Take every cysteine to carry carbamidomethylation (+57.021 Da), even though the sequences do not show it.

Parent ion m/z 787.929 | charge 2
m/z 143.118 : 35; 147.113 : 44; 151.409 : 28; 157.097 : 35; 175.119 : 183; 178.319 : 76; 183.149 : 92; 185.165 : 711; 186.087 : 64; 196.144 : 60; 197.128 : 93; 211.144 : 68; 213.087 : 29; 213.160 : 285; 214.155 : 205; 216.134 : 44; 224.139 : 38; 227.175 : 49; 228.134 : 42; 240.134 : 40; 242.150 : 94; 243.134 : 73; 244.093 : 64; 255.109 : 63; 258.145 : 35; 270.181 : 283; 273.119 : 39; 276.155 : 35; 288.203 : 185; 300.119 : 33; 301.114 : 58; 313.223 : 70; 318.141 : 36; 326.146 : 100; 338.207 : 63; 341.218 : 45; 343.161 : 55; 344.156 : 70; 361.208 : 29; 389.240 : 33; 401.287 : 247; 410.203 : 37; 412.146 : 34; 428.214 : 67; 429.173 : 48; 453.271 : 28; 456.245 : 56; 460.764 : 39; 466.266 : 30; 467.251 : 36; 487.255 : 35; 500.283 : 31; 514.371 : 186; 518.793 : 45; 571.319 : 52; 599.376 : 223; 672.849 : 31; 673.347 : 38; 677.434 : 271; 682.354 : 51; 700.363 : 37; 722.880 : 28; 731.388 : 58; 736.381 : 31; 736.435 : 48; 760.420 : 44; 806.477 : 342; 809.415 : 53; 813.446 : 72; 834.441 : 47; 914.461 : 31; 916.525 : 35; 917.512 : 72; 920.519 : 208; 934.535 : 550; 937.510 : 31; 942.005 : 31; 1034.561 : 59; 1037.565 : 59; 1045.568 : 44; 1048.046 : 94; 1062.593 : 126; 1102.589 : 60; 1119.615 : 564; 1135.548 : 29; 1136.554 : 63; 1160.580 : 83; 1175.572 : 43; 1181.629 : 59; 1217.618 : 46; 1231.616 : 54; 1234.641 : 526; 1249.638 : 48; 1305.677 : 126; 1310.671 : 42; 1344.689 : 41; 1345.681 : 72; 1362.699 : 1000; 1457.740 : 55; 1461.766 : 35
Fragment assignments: 1362.70 y12 | 185.17 a2 | 1119.62 y9 | 934.54 y7 | 1234.64 y10 | 806.48 y6 | 213.16 b2 | 270.18 b3 | 677.43 y5 | 401.29 y3 | 514.37 y4 | 288.20 y2 | 175.12 y1 | 1305.68 y11 | 1062.59 y8 | 917.51 y7-NH3 | 1345.68 y12-NH3 | 313.22 a4 | 186.09 GQ internal | 244.09 GAD internal | 1102.59 y9-NH3 | 731.39 y13²⁺ | 301.11 DGQ internal | 456.25 b5 | 343.16 VGAD internal | 227.18 LL internal | 429.17 DGQQ internal | 1217.62 y10-NH3 | 341.22 b4 | 1045.57 y8-NH3 | 228.13 VGA internal | 1344.69 y12-H2O | 673.35 y12-NH3²⁺ | 1461.77 y13 | 157.10 VG internal | 916.53 y7-H2O | 672.85 y12-H2O²⁺ | 722.88 y13-NH3²⁺
Best match: LVGADGQQEYLLLR
Certainty: 99%
PTMs: none
Chemical formula: C70H115N19O22
Monoisotopic mass: 1573.8464 Da
Intensity explained: 65%
Backbone bonds with an ion: 13 of 13
Order not fixed by the main ion series: none
Likely also present: QILEASGQKVPDSKPIFEFNPSHPLIEK [z=4] - 147.11 y1 | 242.15 b2 | 276.16 y2 | 389.24 y3 | 599.38 y5 | 736.44 y6 | 920.52 y8 | 1034.56 y9 | 1181.63 y10 | 1310.67 y11 | 1457.74 y12

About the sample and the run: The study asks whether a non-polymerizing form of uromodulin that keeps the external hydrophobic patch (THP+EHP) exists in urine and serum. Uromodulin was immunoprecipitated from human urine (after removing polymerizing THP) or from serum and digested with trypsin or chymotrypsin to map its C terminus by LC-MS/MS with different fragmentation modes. Recorded for this sample: organism: Homo sapiens; method: Orbitrap Fusion Lumos, trypsin digest, EThcD. Cleavage enzyme: trypsin. Peptides were fragmented with HCD.